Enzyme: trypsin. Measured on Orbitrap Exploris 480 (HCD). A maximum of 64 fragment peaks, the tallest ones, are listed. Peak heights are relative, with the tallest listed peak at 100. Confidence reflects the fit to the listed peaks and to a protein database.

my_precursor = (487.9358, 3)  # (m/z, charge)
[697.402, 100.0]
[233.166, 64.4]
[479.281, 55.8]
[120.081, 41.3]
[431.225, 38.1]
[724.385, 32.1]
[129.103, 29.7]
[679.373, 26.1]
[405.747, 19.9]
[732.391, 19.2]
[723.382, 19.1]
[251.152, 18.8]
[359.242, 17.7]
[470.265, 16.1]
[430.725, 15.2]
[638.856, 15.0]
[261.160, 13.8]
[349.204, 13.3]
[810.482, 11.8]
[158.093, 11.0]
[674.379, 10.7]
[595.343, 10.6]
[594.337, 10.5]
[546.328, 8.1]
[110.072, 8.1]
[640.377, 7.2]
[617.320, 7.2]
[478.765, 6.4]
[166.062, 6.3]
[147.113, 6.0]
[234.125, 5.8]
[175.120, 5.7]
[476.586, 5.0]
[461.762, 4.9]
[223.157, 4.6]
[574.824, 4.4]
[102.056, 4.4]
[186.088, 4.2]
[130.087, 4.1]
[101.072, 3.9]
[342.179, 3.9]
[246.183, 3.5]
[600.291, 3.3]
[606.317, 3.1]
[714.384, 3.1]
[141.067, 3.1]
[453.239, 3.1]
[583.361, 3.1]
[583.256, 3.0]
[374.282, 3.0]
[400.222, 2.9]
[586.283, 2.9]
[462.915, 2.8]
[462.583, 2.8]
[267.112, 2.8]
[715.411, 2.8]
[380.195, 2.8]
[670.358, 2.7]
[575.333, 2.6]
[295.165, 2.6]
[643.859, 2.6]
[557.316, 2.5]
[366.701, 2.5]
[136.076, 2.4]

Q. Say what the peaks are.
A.
| m/z | ion |
|---|---|
| 147.113 | y1 +K |
| 246.183 | y2 +V |
| 374.282 | y3 +K |
| 546.328 | y5 +GD |
| 732.391 | y7 +GE |
| 366.701 | y7²⁺ |
| 574.824 | y10²⁺ +RFL |
| 638.856 | y11²⁺ +Q |
| 674.379 | y12²⁺ +A |
| 186.088 | b2 +NA |
| 617.320 | b5 +QRF |
| 129.103 | y1-H2O |
| 130.087 | y1-NH3 |
| 714.384 | y7-H2O |
| 600.291 | b5-NH3 |
| 158.093 | a2 |
| 101.072 | Imm-Q |
| 102.056 | Imm-E |
| 120.081 | Imm-F |

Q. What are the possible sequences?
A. NAQRFLGEGDKVK 99%